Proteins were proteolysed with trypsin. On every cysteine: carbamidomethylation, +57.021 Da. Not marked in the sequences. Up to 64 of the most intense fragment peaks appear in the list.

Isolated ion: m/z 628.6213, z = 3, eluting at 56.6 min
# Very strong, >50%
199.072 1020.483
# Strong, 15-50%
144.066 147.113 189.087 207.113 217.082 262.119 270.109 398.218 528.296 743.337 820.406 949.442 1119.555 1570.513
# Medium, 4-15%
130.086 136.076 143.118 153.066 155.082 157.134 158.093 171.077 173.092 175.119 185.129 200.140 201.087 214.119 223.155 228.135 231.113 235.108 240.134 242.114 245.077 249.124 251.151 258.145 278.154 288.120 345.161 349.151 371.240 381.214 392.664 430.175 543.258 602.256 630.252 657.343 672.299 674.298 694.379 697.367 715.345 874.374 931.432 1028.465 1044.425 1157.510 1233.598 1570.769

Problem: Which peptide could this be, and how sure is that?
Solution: DTAESFNVAEYEHLMK
Probability: 0.99
Could also be: none

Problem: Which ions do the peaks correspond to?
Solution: 130.09 (y1-NH3) | 136.08 (immonium Y) | 147.11 (y1) | 155.08 (int TA-H2O) | 173.09 (int TA) | 189.09 (a2) | 199.07 (b2-H2O) | 201.09 (int AE) | 207.11 (int SF-CO) | 214.12 (int NV) | 217.08 (b2) | 223.16 (int HL-CO) | 235.11 (int SF) | 251.15 (int HL) | 262.12 (int FN) | 270.11 (b3-H2O) | 278.15 (y2) | 288.12 (b3) | 349.15 (int SFN) | 430.18 (int YEH) | 528.30 (y4) | 543.26 (int YEHL) | 657.34 (y5) | 820.41 (y6) | 931.43 (y7-H2O) | 949.44 (y7) | 1020.48 (y8) | 1119.56 (y9) | 1233.60 (y10)

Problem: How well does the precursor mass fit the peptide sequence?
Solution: Theory gives m/z 628.6209; the error is then +0.7 ppm.

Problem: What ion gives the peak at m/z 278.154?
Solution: You are looking at y2 at m/z 278.154, which corresponds to the last 2 residues (MK), charge 1+.

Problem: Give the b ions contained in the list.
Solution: b2 and b3.